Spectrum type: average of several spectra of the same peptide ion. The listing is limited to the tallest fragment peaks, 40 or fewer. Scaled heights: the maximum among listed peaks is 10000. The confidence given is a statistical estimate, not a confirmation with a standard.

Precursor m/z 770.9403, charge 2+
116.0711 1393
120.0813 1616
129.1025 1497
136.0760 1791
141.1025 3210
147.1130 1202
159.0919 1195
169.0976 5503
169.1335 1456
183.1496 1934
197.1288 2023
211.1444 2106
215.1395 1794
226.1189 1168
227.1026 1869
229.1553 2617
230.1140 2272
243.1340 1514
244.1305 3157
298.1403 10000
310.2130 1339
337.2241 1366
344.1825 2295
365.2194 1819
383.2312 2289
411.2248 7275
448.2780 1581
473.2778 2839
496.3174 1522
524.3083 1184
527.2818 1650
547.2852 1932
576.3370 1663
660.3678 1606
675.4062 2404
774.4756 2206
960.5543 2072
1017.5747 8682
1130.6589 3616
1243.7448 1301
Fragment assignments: [(129.1025, "y1-H2O"), (141.1025, "a2"), (147.1130, "y1"), (159.0919, "Imm-W"), (169.0976, "b2"), (215.1395, "EL-CO internal"), (230.1140, "QT internal"), (243.1340, "EL internal"), (298.1403, "b3"), (383.2312, "a4"), (411.2248, "b4"), (448.2780, "y4"), (496.3174, "a5"), (524.3083, "b5"), (576.3370, "y5"), (675.4062, "y6"), (774.4756, "y7"), (960.5543, "y8"), (1017.5747, "y9"), (1130.6589, "y10"), (1243.7448, "y11")]
Top candidate: PAELLGWVVQTSLK (99%)
Modifications: none
Monoisotopic mass: 1539.8661 Da
Share of listed intensity explained: 64%
Order not shown by the fragments: P1-A2, T11-L13

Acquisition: Source organism: Escherichia coli. MS2 fragmentation method: HCD.